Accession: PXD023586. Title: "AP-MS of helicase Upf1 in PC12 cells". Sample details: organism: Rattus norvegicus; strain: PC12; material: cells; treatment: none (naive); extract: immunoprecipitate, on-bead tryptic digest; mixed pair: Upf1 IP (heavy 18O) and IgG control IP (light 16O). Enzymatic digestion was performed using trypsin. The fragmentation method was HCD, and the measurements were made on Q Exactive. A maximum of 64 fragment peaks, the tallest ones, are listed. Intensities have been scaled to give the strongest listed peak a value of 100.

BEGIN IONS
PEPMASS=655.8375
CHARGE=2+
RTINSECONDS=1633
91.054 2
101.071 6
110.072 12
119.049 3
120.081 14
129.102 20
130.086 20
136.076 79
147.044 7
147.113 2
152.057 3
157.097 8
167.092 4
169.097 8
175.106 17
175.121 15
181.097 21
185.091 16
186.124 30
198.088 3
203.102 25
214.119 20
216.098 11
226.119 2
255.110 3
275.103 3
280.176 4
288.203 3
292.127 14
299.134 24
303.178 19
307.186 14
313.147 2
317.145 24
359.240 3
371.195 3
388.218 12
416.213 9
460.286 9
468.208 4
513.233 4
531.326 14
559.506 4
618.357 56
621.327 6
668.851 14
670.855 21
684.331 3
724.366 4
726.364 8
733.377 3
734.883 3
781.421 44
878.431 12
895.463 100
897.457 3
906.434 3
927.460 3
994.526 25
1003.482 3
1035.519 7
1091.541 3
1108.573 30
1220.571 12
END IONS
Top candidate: TTNVNYSATALR 99%
PTMs: none
Calculated monoisotopic mass: 1309.6626 Da
Intensity explained: 67%
Bonds covered: 10 of 11
Precursor neutral mass: 1309.660 Da
Ions assigned: 895.463 y8, 136.076 Imm-Y, 618.357 y6, 781.421 y7, 1108.573 y10, 186.124 int NV-CO, 994.526 y9, 203.102 b2, 317.145 b3, 299.134 b3-H2O, 214.119 int NV, 175.106 a2, 185.091 b2-H2O, 175.121 y1, 531.326 y5, 388.218 a4, 878.431 y8-NH3, 216.098 int TN, 460.286 y4, 416.213 b4, 513.233 b5-NH3, 1091.541 y10-NH3, 198.088 int TN-H2O, 359.240 y3, 288.203 y2